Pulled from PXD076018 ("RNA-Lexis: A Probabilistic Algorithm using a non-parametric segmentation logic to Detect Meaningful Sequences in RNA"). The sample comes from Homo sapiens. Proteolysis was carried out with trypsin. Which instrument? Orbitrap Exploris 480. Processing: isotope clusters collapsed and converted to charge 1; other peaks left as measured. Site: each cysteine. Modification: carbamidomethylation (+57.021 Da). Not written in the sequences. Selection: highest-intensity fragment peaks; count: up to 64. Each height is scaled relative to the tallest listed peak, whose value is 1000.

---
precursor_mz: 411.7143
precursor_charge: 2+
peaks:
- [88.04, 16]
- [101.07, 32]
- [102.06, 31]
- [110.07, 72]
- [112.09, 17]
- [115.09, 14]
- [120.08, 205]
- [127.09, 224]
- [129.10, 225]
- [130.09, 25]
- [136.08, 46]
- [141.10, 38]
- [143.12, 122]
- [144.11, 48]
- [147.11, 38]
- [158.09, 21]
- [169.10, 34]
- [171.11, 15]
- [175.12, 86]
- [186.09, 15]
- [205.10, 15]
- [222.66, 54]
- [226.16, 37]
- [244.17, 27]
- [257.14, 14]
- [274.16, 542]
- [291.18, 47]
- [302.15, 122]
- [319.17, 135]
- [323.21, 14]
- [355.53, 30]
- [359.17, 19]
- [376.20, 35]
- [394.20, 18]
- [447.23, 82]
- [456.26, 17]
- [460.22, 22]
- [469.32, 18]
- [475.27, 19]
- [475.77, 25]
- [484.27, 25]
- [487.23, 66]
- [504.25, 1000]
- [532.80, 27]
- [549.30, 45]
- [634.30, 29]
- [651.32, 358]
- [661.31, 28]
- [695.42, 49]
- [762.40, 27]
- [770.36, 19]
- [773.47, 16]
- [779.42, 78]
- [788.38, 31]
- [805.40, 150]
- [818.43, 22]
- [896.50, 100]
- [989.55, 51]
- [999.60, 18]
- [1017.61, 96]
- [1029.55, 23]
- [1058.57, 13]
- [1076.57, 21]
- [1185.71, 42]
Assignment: K[+43.0058]FGQGSR
Confidence: 0.75
Also possible: [+43.0058]-KFGQGSR (0.15)
These differ only in where the modification sits.
Protein match: Small ribosomal subunit protein uS14 (RPS29, P62273) | Position in protein: 13-19 | Organism: Homo sapiens | Measured neutral mass: 821.414 Da
Ion assignments (top candidate):
- b4, 504.25
- y6, 651.32
- F immonium, 120.08
- b2, 319.17
- b2-NH3, 302.15
- y1, 175.12
- y4, 447.23
- b4-NH3, 487.23
- a1, 144.11
- a2, 291.18
- b3, 376.20
- Q immonium, 101.07
- y6-NH3, 634.30
- y1-NH3, 158.09
- b3-NH3, 359.17
- R-NH3 immonium, 112.09
- FG internal, 205.10
- GQ internal, 186.09